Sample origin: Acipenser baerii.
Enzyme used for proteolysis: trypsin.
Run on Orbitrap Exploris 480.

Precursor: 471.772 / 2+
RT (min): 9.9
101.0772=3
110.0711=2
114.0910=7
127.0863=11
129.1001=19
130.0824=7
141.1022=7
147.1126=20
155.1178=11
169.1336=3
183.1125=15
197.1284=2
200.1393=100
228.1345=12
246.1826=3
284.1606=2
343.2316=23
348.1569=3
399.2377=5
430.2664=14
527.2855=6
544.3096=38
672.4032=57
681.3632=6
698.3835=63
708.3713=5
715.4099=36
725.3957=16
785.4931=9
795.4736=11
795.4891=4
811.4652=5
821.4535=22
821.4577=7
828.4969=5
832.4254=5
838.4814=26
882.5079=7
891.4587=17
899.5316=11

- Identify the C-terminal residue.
  K, that is, lysine.

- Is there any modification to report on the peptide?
  Yes, namely carbamylation on K3.

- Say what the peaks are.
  [(147.11, "y1"), (169.13, "internal PV-CO"), (197.13, "internal PV"), (200.14, "a2"), (228.13, "b2"), (246.18, "y2"), (284.16, "internal SPV"), (343.23, "y3"), (399.24, "b3"), (430.27, "y4"), (527.29, "y5-NH3"), (544.31, "y5"), (698.38, "y6-NH3"), (715.41, "y6"), (811.47, "y7-NH3"), (828.50, "y7")]

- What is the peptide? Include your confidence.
  1. NIK[Carbamyl]NSPVK - probable, 90%

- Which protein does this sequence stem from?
  Guanylate cyclase (EOD39_8564, A0A662YZ26, Acipenser ruthenus), residues 1547 to 1554; number of other genes with the same peptide: 1.